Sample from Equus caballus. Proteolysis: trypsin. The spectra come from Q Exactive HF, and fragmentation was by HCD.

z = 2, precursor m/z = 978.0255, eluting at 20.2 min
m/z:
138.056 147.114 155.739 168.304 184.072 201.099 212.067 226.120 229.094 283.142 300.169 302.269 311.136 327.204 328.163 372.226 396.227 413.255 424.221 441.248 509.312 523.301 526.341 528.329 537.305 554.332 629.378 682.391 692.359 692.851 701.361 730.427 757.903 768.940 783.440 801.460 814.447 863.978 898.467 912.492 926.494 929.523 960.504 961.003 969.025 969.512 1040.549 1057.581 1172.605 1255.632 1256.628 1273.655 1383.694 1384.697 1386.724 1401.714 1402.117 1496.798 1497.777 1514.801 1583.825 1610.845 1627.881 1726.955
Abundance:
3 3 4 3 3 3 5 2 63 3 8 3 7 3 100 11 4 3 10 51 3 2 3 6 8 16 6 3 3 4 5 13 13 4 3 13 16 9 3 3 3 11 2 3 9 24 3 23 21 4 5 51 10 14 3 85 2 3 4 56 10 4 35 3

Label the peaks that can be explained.
147.114 is y1 +K, 372.226 is y3 +PQ, 528.329 is y4 +R, 629.378 is y5 +T, 730.427 is y6 +T, 801.460 is y7 +A, 929.523 is y8 +Q, 1057.581 is y9 +Q, 1172.605 is y10 +D, 1273.655 is y11 +T, 1401.714 is y12 +Q, 701.361 is y12²⁺, 1514.801 is y13 +I, 757.903 is y13²⁺, 1627.881 is y14 +L, 814.447 is y14²⁺, 1726.955 is y15 +V, 863.978 is y15²⁺, 229.094 is b2 +NN, 328.163 is b3 +V, 441.248 is b4 +L, 554.332 is b5 +I, 682.391 is b6 +Q, 783.440 is b7 +T, 898.467 is b8 +D, 1583.825 is b14, 912.492 is y8-NH3, 1040.549 is y9-NH3, 1256.628 is y11-NH3, 1383.694 is y12-H2O, 1384.697 is y12-NH3, 692.359 is y12-H2O²⁺, 692.851 is y12-NH3²⁺, 1496.798 is y13-H2O, 1497.777 is y13-NH3, 1610.845 is y14-NH3, 212.067 is b2-NH3, 311.136 is b3-NH3, 424.221 is b4-NH3, 537.305 is b5-NH3, 201.099 is a2, 300.169 is a3, 413.255 is a4, 526.341 is a5, 969.025 is precursor-H2O²⁺, 969.512 is precursor-NH3²⁺, 226.120 is PQ internal, 327.204 is NVL internal

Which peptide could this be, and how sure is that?
NNVLIQTDQQATTRPQK
Confidence in the match: 99%
Competing matches: none close

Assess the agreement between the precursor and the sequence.
The m/z calculates to 978.0189, so the error is +6.8 ppm.

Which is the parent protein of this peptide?
Immunoglobulin heavy constant epsilon (IGHE, A0A9L0S2W4), residues 367 to 383.